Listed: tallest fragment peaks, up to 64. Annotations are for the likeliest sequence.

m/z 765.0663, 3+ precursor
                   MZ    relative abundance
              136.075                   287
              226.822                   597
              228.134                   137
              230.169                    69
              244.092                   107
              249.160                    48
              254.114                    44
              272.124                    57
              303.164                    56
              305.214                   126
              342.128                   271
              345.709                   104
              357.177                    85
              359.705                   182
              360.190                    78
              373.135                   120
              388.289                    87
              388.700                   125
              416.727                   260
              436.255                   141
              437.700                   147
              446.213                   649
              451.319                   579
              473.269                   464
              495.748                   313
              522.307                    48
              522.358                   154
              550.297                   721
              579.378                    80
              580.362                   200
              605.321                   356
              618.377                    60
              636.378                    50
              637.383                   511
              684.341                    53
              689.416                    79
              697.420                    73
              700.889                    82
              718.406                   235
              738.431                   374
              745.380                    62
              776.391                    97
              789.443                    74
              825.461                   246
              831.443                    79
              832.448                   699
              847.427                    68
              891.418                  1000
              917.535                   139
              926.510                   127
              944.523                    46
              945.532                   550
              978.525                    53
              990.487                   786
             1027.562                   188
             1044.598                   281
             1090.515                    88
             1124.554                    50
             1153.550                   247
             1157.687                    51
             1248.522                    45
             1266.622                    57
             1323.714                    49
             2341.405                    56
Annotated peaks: 451.319 y1, 580.362 y2, 637.383 y3, 738.431 y4, 825.461 y5, 926.510 y6, 1027.562 y7, 436.255 b1, 550.297 b2, 776.391 b4, 891.418 b5, 990.487 b6, 1153.550 b7, 522.307 a2, 342.128 int. PED, 136.075 immonium Y, 305.214 tag ion
Peptide call: [TMTpro]-MNPEDVYLTTSTGEK[TMTpro]
Match confidence: confident, 99%
Modifications: a TMTpro tag on the N-terminus and a TMTpro tag on K15 | Formula: C87[13C]14H163N19[15N]4O34S | Error: -1.5 ppm | Share of listed intensity explained: 45% | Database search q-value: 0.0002 | Organism: Bdellovibrio bacteriovorus | Residues whose order the peaks leave open: P3-E4

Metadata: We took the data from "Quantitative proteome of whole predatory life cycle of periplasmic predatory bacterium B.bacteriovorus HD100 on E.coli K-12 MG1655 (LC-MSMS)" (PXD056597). Species of origin: Bdellovibrio bacteriovorus HD100. Conditions of this sample: strain: HD100 and K-12 MG1655; material: cell pellet; genotype: wild type; medium: Ca/HEPES buffer. The enzyme used for digestion was trypsin. Note that the instrument was Orbitrap Fusion Lumos.